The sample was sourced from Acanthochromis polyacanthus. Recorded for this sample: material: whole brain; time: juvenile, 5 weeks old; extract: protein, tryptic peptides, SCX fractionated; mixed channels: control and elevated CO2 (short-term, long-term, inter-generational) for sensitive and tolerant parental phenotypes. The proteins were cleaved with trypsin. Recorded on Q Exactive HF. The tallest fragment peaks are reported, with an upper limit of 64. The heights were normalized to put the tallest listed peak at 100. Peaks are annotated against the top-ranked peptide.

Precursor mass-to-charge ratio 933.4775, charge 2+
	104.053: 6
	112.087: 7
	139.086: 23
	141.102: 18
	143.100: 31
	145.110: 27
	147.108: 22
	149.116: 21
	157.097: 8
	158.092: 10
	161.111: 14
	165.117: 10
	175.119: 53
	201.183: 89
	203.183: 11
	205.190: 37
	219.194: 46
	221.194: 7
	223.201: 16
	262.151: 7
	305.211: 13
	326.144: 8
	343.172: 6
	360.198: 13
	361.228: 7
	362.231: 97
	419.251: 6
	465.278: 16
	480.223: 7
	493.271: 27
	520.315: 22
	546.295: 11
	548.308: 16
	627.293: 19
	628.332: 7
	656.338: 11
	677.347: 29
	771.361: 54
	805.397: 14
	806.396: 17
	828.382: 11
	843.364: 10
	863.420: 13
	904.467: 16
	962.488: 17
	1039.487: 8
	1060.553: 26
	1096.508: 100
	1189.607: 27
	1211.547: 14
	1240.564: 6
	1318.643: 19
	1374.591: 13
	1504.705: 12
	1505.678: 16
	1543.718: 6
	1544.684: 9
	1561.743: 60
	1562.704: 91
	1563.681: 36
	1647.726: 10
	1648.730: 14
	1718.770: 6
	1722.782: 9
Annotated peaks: 175.12 -> y1, 360.20 -> y3, 546.30 -> y5, 805.40 -> y7, 904.47 -> y8, 1060.55 -> y10, 1318.64 -> y12, 1504.71 -> y13, 362.23 -> b1, 548.31 -> b2, 677.35 -> b3, 806.40 -> b4, 863.42 -> b5, 962.49 -> b6, 1189.61 -> b8, 158.09 -> y1-NH3, 343.17 -> y3-NH3, 493.27 -> y9-H2O++, 520.32 -> a2, 104.05 -> M immonium, 112.09 -> R-NH3 immonium, 305.21 -> cleaved tag
What it could be:
  [+304.2054]-GWEEGVVQMSVGQR, near certain
Modifications: an iTRAQ 8-plex tag on the N-terminus
Calculated monoisotopic mass: 1864.9408 Da
Explained intensity: 33%
Bond coverage: 11 of 13
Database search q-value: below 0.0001
Residues whose order the peaks leave open: S10-V11, G12-Q13
Likely interfering peptide: [+304.2054]-GMYDGPVSEFSMSR/2 at m/z 933.93, with 262.15 -> y2, 480.22 -> y4, 627.29 -> y5, 656.34 -> b3, 771.36 -> b4, 828.38 -> b5, 843.36 -> y7, 1039.49 -> y9, 1096.51 -> y10, 1374.59 -> y12